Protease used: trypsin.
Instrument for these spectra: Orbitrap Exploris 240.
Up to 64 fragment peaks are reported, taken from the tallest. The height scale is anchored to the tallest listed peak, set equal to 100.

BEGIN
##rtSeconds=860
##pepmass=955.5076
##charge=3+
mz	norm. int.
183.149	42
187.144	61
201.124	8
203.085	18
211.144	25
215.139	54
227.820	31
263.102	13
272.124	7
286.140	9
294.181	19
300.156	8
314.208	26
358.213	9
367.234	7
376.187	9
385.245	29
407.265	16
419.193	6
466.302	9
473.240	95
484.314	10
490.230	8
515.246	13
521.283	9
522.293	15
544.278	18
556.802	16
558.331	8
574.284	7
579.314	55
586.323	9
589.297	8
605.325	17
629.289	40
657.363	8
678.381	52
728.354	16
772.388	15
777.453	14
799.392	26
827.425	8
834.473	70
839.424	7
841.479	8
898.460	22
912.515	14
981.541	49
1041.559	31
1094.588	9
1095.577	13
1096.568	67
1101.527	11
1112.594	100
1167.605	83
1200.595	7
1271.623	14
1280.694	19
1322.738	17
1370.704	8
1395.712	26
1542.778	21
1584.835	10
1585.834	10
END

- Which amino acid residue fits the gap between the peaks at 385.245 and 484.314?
  The observed gap, 99.069, agrees with the residue mass of valine (V), 99.068.

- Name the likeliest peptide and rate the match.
  TIVAVNKDAEAPIFDIADFGVVGDLFK - confident

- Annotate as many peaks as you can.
  y2 +FK 294.18
y3 +L 407.27
y4 +D 522.29
y5 +G 579.31
y6 +V 678.38
y7 +V 777.45
y8 +G 834.47
y9 +F 981.54
y10 +D 1096.57
y11 +A 1167.61
y12 +I 1280.69
y13 +D 1395.71
y14 +F 1542.78
b2 +TI 215.14
b3 +V 314.21
b4 +A 385.25
b5 +V 484.31
b8 +NKD 841.48
b9 +A 912.52
b10 +E 1041.56
b10^2+ 521.28
b11 +A 1112.59
b11^2+ 556.80
b12^2+ +P 605.33
b13 +I 1322.74
b15 +FD 1584.84
b4-H2O 367.23
b5-H2O 466.30
b11-H2O 1094.59
b11-NH3 1095.58
a2 187.14
internal PI-CO 183.15
internal PI 211.14
internal FD 263.10
internal AEA 272.12
internal GDL 286.14
internal DIA 300.16
internal PIF 358.21
internal IFD 376.19
internal DFGV 419.19
internal PIFD 473.24
internal PIFDI 586.32
internal PIFDIA 657.36
b15 M+1 1585.83

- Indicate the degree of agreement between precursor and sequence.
  Since the calculated m/z is 955.5075, the error works out to +0.1 ppm.

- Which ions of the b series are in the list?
  b2, b3, b4, b5, b8, b9, b10, b11, b12, b13 and b15.

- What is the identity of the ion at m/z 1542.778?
  m/z 1542.778 represents y14, namely the last 14 residues (FDIADFGVVGDLFK), charge 1+.